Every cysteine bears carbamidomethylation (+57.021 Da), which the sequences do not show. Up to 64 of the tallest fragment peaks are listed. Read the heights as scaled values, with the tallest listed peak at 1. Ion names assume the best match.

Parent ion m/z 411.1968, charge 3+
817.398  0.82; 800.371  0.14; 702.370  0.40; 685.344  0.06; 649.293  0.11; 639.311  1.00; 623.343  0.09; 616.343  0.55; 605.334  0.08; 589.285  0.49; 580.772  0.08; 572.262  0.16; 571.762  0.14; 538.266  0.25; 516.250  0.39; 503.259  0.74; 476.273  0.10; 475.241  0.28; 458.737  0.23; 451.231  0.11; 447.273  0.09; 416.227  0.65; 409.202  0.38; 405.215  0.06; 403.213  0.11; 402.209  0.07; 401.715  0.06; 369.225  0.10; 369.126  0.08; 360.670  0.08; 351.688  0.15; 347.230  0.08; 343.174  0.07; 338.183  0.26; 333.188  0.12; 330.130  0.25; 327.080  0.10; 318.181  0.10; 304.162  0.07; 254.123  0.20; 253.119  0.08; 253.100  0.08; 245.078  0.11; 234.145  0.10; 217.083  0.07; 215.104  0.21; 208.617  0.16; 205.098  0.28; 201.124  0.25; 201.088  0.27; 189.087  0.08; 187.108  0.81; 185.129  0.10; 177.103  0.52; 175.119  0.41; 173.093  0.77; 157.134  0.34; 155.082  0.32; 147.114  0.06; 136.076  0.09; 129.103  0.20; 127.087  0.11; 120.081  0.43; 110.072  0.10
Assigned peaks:
H immonium 110.07
Y immonium 136.08
a2+ 173.09
y1+ 175.12
b2+ 201.09
internal DVD 330.13
y2+ 338.18
y5-NH3++ 343.17
y5++ 351.69
y6++ 409.20
y7++ 458.74
y3+ 475.24
y8++ 516.25
y9-H2O++ 571.76
y4-NH3+ 572.26
y9++ 580.77
y4+ 589.29
y5-NH3+ 685.34
y5+ 702.37
y6-NH3+ 800.37
y6+ 817.40
Possible peptides:
  AEDVDLNHYR (confidence 99%)
Mods: none; Monoisotopic mass: 1230.5629 Da; Error: +4.6 ppm; Explained intensity: 39%; Protein: Protein phosphatase 1 regulatory subunit 7 (PPP1R7, Q15435); Protein positions: 78-87; Species: Homo sapiens; Measured neutral mass: 1230.569 Da; Residues the ladder does not order: none
Probable second peptide in the scan: GFLSPGSR (2+, m/z 410.72): b2+ 205.10, b3+ 318.18, b4+ 405.22, y4+ 416.23, y5+ 503.26, y6+ 616.34

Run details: Species sampled: Homo sapiens. Fragmented using HCD.